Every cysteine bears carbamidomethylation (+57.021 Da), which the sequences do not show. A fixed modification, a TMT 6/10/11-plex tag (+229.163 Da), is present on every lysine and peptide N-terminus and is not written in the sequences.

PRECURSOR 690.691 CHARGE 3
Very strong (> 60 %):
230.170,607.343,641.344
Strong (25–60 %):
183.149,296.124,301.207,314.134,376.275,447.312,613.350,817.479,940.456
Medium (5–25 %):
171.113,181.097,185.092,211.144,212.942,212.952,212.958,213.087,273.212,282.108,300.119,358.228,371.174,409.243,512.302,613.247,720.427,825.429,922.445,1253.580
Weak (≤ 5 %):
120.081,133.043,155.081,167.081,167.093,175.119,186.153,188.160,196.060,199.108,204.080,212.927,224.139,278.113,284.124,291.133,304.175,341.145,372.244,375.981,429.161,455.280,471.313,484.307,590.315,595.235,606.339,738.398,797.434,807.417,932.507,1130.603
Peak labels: 376.275 is y1; 447.312 is y2; 607.343 is y3; 304.175 is y3++; 720.427 is y4; 817.479 is y5; 409.243 is y5++; 932.507 is y6; 1130.603 is y8; 301.207 is b1; 358.228 is b2; 455.280 is b3; 512.302 is b4; 641.344 is b5; 738.398 is b6; 825.429 is b7; 940.456 is b8; 1253.580 is b11; 590.315 is y3-NH3; 807.417 is b7-H2O; 922.445 is b8-H2O; 273.212 is a1; 484.307 is a4; 613.350 is a5; 797.434 is a7; 155.081 is internal GP; 167.081 is internal PS-H2O; 171.113 is internal PT-CO; 181.097 is internal PT-H2O; 183.149 is internal PI-CO; 185.092 is internal PS; 199.108 is internal PT; 211.144 is internal PI; 213.087 is internal DP; 282.108 is internal PSD-H2O; 284.124 is internal PGE; 296.124 is internal EPS-H2O; 300.119 is internal PSD; 314.134 is internal EPS; 341.145 is internal GPGE; 371.174 is internal PIC; 429.161 is internal EPSD; 613.247 is internal PSDPTD; 133.043 is immonium C(cam); 230.170 is cleaved tag
Suggested sequence: AGPGEPSDPTDPICAK
Probability: 99%
Elemental formula: C83[13C]8H146N20[15N]2O30S; Theoretical neutral mass: 2069.0505 Da; Order not fixed by the main ion series: P9-T10

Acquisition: Digestion of the proteins employed trypsin. Instrument = Q Exactive HF. Multiply charged fragments may be listed at their singly charged m/z, since the data were charge-deconvoluted.